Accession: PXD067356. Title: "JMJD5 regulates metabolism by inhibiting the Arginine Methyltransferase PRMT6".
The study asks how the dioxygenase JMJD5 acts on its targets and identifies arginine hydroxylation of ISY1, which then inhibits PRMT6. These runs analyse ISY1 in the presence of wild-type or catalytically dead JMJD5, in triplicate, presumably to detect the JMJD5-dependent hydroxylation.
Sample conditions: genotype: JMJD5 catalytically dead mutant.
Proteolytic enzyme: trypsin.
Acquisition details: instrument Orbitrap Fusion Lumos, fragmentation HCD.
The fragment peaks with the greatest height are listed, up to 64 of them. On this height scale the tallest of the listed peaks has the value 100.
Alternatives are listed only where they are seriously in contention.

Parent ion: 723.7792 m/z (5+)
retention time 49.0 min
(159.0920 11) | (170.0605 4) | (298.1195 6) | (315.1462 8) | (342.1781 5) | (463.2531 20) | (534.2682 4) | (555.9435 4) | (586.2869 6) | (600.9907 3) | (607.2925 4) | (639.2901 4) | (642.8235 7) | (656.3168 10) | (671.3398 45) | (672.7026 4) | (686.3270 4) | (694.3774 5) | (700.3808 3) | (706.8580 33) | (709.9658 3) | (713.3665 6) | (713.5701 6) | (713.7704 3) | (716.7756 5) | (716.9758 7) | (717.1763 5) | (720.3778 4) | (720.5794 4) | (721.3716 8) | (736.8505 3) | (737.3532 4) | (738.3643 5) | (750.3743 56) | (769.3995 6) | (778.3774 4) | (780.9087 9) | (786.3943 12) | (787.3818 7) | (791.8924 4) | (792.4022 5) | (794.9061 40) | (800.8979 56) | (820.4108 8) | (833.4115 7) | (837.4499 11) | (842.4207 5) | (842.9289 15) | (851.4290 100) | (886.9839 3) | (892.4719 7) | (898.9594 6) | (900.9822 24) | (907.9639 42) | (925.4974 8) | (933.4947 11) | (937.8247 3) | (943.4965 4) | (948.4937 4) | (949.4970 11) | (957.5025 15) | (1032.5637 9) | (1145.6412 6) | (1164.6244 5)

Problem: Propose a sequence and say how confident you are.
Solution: WQNNLLPSRQFGFIVLTTSAGIMDHEEARRK, 99%

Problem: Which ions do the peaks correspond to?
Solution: 159.0920 (imm(W)), 298.1195 (b2-17), 315.1462 (b2), 342.1781 (int. NNL), 463.2531 (y7^2+), 534.2682 (y14^3+), 586.2869 (y9^2+), 639.2901 (b5-17), 642.8235 (y10^2+), 656.3168 (b5), 671.3398 (y11^2+), 706.8580 (y12^2+), 720.3778 (prec-17^5+), 720.5794 (prec-17^5+ iso1), 721.3716 (b12^2+), 750.3743 (y13^2+), 769.3995 (b6), 786.3943 (b13-17^2+), 791.8924 (y14-18^2+), 794.9061 (b13^2+), 800.8979 (y14^2+), 842.4207 (y15-18^2+), 842.9289 (b14-17^2+), 851.4290 (y15^2+), 892.4719 (b15-17^2+), 898.9594 (y16-18^2+), 900.9822 (b15^2+), 907.9639 (y16^2+), 925.4974 (y7), 948.4937 (y17-18^2+), 949.4970 (y25^3+), 957.5025 (y17^2+)

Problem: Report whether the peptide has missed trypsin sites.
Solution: Total missed: 3 (after R9, R29 and R30).

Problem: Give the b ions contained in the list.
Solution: b2, b5, b6, b12, b13 and b15.

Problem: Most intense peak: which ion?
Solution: m/z 851.4290 = y15^2+; the last 15 residues (TTSAGIMDHEEARRK), charge 2+.

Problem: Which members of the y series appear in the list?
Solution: y7, y9, y10, y11, y12, y13, y14, y15, y16, y17 and y25.